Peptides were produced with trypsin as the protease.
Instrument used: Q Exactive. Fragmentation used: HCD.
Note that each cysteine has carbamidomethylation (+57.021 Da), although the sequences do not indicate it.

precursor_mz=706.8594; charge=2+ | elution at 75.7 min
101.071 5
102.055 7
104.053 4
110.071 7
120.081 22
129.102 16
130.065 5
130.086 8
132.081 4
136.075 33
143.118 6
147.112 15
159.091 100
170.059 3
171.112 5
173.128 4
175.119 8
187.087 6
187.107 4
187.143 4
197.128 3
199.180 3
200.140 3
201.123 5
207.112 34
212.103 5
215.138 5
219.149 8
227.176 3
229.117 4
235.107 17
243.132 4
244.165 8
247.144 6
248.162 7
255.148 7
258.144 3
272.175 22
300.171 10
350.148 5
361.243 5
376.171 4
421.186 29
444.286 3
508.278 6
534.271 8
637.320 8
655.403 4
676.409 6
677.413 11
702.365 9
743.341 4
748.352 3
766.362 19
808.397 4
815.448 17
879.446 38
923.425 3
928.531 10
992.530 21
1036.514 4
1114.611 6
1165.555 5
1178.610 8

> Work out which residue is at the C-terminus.
Residue: lysine (K).

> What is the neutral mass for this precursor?
Neutral mass = 2 × (m/z − 1.00728) = 1411.704 Da.

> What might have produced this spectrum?
AYWLLEEM(+15.99)LTK (99%)

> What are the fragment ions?
m/z 147.112: y1
m/z 248.162: y2
m/z 361.243: y3
m/z 508.278: y4
m/z 637.320: y5
m/z 766.362: y6
m/z 879.446: y7
m/z 992.530: y8
m/z 1178.610: y9
m/z 235.107: b2
m/z 421.186: b3
m/z 534.271: b4
m/z 1165.555: b9
m/z 129.102: y1-18
m/z 130.086: y1-17
m/z 702.365: y6-64
m/z 748.352: y6-18
m/z 815.448: y7-64
m/z 928.531: y8-64
m/z 1114.611: y9-64
m/z 207.112: a2
m/z 187.143: internal LT-28
m/z 197.128: internal LT-18
m/z 199.180: internal LL-28
m/z 215.138: internal LT
m/z 227.176: internal LL
m/z 243.132: internal LE
m/z 272.175: internal WL-28
m/z 300.171: internal WL
m/z 350.148: internal YW
m/z 102.055: immonium E
m/z 104.053: immonium M
m/z 136.075: immonium Y
m/z 159.091: immonium W

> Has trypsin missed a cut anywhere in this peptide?
No missed cleavages.

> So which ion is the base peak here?
The ion observed at m/z 159.091 is immonium W. It represents the immonium ion of tryptophan.

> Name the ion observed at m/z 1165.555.
The identity of the m/z 1165.555 peak is b9: the first 9 residues (AYWLLEEML), charge 1+.

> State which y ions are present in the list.
y1, y2, y3, y4, y5, y6, y7, y8 and y9.